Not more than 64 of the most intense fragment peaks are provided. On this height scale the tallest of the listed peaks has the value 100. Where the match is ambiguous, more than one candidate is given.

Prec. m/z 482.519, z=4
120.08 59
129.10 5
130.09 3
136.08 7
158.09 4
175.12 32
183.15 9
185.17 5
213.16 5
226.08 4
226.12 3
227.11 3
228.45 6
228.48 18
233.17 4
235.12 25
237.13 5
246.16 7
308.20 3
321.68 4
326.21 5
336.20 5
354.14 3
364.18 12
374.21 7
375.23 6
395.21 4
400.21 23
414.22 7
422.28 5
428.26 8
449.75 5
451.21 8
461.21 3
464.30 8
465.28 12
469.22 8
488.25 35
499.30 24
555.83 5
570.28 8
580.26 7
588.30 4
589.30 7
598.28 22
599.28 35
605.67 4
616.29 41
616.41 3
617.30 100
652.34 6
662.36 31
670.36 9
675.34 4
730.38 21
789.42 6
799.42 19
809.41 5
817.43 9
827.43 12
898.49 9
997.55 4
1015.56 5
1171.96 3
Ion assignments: y1 = 175.12, y4 = 428.26, y5 = 499.30, y6 = 662.36, y7 = 799.42, y7^2 = 400.21, y8 = 898.49, y8^2 = 449.75, y9 = 997.55, y10^2 = 555.83, b6 = 670.36, b7 = 817.43, y1-NH3 = 158.09, b6-H2O = 652.34, a7 = 789.42, VVH internal = 336.20, imm. F = 120.08, imm. Y = 136.08
Suggested sequence: LSREPSFIVVHYAGPVR, probability 0.99
Modifications: none
Chemical formula: C89H139N25O23
Theoretical neutral mass: 1926.0476 Da
Intensity explained: 34%
From protein: Unconventional myosin-XIX (MYO19, Q96H55)
Position in protein: 521-537
Taxon: Homo sapiens
Observed mass: 1926.047 Da
Likely co-fragmented peptide: HPFSFPLENQAR [z=3] - b2 = 235.12, y2 = 246.16, y3 = 374.21, b4 = 469.22, y4 = 488.25, b5 = 616.29, y5 = 617.30, y6 = 730.38

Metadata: This one is from Homo sapiens. Recorded for this sample: strain: HEK-293T; material: nuclear extract; extract: mNeonGreen-Trap immunoprecipitation. Proteolytic enzyme: trypsin. MS/MS on Orbitrap Exploris 480, fragmentation by HCD.